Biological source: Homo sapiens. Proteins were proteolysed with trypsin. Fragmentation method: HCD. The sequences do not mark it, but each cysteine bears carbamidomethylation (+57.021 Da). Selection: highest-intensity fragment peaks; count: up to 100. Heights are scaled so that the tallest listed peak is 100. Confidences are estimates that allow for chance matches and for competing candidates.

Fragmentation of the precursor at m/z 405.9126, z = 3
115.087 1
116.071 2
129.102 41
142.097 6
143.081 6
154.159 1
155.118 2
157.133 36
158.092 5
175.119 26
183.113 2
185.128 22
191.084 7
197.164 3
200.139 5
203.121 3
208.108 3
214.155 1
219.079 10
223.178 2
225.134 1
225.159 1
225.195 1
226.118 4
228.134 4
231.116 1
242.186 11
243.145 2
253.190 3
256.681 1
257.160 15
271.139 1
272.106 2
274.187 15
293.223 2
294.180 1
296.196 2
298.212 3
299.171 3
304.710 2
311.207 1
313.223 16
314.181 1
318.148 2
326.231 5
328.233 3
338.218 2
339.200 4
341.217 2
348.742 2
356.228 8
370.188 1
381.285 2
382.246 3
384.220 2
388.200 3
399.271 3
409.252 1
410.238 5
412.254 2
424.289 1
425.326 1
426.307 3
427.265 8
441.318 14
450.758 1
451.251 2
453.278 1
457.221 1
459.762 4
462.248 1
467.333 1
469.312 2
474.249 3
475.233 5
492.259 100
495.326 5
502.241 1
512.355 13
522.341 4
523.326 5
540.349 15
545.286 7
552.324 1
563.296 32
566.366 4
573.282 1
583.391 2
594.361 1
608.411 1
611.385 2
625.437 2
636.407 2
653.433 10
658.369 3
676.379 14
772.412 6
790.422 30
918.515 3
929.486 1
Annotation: y_1 +R 175.119; y_2 +V 274.187; y_4 +SM 492.259; y_5 +A 563.296; y_6 +I 676.379; y_7 +N 790.422; y_8 +K 918.515; y_8++ 459.762; b_2 +LA 185.128; b_3 +L 298.212; b_4 +K 426.307; b_5 +N 540.349; b_6 +I 653.433; y_1-NH3 158.092; y_2-NH3 257.160; y_3-NH3 388.200; y_4-H2O 474.249; y_4-NH3 475.233; y_5-H2O 545.286; y_6-H2O 658.369; y_7-H2O 772.412; y_8-H2O++ 450.758; y_8-NH3++ 451.251; b_5-H2O 522.341; b_5-NH3 523.326; b_6-NH3 636.407; a_2 157.133; a_5 512.355; a_6 625.437; internal SM-CO 191.084; internal NI-CO 200.139; internal MV-CO 203.121; internal SM 219.079; internal NI 228.134; internal MV 231.116; internal LK 242.186; internal KN 243.145; internal NIA 299.171; internal ALK 313.223; internal SMV 318.148; internal LKN 356.228; internal ALKN 427.265; internal LKNI 469.312
Top candidate: LALKNIASMVR
Reliability: very strong, 99%
PTMs: none | Theoretical neutral mass: 1214.7169 Da | Bonds covered: 8 of 10 | From protein: Glycine N-methyltransferase (GNMT, Q14749) | Precursor neutral mass: 1214.716 Da